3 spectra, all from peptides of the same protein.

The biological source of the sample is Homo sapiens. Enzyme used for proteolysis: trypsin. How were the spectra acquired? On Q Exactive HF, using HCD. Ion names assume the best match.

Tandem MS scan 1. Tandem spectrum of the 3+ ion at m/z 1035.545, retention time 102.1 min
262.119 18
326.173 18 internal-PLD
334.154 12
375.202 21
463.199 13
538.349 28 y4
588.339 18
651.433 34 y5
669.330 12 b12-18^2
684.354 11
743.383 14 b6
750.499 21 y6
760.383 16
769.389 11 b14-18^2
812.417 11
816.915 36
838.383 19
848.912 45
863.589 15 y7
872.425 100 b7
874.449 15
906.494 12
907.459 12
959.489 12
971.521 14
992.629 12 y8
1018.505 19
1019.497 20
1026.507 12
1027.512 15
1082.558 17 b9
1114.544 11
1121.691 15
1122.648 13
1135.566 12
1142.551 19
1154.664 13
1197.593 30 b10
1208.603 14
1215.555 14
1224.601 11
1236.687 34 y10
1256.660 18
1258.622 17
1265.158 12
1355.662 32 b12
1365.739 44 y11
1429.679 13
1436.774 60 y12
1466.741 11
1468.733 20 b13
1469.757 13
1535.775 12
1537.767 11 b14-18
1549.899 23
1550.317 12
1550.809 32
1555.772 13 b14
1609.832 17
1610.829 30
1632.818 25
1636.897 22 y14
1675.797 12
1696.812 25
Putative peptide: ARWDTLEPLDTGLSLAEDEELVLHLLR
Certainty: 99%

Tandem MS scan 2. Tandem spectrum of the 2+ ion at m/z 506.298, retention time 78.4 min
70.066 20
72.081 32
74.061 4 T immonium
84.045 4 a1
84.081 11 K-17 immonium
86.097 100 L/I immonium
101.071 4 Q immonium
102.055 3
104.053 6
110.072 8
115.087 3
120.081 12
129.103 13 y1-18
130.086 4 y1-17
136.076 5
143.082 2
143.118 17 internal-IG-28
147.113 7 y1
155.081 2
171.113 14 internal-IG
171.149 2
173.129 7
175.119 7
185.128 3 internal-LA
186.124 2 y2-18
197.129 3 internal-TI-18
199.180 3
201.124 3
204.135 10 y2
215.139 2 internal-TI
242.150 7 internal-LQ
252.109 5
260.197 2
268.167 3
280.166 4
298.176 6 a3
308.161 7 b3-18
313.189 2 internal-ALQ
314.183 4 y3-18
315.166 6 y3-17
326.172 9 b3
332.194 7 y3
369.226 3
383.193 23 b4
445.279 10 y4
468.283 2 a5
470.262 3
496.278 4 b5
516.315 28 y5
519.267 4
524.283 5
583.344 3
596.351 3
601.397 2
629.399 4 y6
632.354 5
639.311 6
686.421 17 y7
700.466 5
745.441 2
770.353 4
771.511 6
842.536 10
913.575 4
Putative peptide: [-17.0265]-QTIGLALQGK
Certainty: 99%

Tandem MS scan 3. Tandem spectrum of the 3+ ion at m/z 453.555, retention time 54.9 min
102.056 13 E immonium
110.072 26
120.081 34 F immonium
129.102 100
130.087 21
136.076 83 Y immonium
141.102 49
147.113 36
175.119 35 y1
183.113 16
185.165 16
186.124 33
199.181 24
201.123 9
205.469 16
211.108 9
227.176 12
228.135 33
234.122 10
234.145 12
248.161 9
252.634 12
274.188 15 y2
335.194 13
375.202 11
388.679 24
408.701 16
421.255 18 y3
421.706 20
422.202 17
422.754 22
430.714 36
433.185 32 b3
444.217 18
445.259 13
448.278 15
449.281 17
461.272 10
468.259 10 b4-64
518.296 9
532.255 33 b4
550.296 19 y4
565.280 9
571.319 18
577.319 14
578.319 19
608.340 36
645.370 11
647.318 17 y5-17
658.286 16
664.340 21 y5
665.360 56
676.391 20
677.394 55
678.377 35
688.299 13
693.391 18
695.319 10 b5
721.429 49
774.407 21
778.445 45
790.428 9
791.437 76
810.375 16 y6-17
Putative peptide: RM[+15.9949]EVYNEFVR
Certainty: 99%

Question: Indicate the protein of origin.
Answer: Probable ATP-dependent RNA helicase DDX10 (DDX10, Q13206).

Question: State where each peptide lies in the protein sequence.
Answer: QTIGLALQGK (98-107), RMEVYNEFVR (354-363), ARWDTLEPLDTGLSLAEDEELVLHLLR (846-872).

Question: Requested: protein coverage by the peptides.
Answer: Together they cover 47 out of 875 residues (5%).